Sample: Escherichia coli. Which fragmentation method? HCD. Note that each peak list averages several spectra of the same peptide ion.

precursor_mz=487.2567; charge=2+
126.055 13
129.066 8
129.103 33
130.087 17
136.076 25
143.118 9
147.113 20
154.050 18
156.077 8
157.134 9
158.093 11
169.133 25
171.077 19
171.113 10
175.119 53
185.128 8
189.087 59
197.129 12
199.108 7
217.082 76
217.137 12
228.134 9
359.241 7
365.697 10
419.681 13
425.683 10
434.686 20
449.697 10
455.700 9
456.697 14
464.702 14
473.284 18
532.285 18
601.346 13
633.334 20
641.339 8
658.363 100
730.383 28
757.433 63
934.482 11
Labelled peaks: 157.134: int. AL-CO; 158.093: y1-NH3; 175.119: y1; 185.128: int. AL; 189.087: a2; 217.082: b2; 359.241: y3; 473.284: y4; 601.346: y5; 641.339: y6-NH3; 658.363: y6; 757.433: y7
Suggested sequence: SEVGQNALR 99%
Elemental formula: C39H68N14O15 | Calculated monoisotopic mass: 972.4989 Da | Intensity explained: 50% | Bond coverage: 6 of 8 | Source protein: Bacteriophage adsorption protein A (nfrA, P31600) | Species: Escherichia coli | Order not fixed by the main ion series: S1-E2, A7-L8